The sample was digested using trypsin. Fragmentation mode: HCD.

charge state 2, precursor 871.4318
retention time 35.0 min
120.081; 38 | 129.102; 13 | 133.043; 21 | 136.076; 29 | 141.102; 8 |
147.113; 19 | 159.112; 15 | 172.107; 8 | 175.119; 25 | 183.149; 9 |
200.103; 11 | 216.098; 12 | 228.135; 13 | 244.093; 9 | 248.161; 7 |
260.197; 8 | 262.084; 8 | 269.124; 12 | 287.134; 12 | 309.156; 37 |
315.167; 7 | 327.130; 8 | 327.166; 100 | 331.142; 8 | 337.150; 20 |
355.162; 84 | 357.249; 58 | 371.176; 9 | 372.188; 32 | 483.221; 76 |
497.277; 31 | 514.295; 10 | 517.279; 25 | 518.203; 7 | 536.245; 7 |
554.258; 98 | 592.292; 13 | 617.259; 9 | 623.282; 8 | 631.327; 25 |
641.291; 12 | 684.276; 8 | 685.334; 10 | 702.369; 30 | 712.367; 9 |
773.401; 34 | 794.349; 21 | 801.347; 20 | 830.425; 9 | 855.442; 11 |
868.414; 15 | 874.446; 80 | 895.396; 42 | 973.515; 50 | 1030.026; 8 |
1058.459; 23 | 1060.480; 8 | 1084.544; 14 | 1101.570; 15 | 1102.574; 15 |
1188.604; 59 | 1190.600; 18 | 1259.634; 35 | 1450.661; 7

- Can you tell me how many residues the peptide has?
  Peptide length = 17 residues.

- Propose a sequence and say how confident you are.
  (-17.03)-QGSVQASQVTAANC(+57.02)PLK (99%)

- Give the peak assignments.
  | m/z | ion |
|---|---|
| 129.102 | y1-18 |
| 133.043 | C(cam) immonium |
| 147.113 | y1 |
| 172.107 | int QA-28 |
| 200.103 | int QA |
| 216.098 | int SQ |
| 228.135 | int VQ |
| 260.197 | y2 |
| 269.124 | int QAS-18 |
| 287.134 | int QAS |
| 315.167 | int SVQ |
| 327.166 | a4 |
| 337.150 | b4-18 |
| 355.162 | b4 |
| 357.249 | y3 |
| 371.176 | int C(+57.02)PL |
| 372.188 | int GSVQ |
| 483.221 | b5 |
| 517.279 | y4 |
| 536.245 | b6-18 |
| 554.258 | b6 |
| 623.282 | b7-18 |
| 631.327 | y5 |
| 641.291 | b7 |
| 685.334 | y6-17 |
| 702.369 | y6 |
| 773.401 | y7 |
| 868.414 | b9 |
| 874.446 | y8 |
| 973.515 | y9 |
| 1084.544 | y10-17 |
| 1101.570 | y10 |
| 1102.574 | y10 M+1 |
| 1188.604 | y11 |
| 1259.634 | y12 |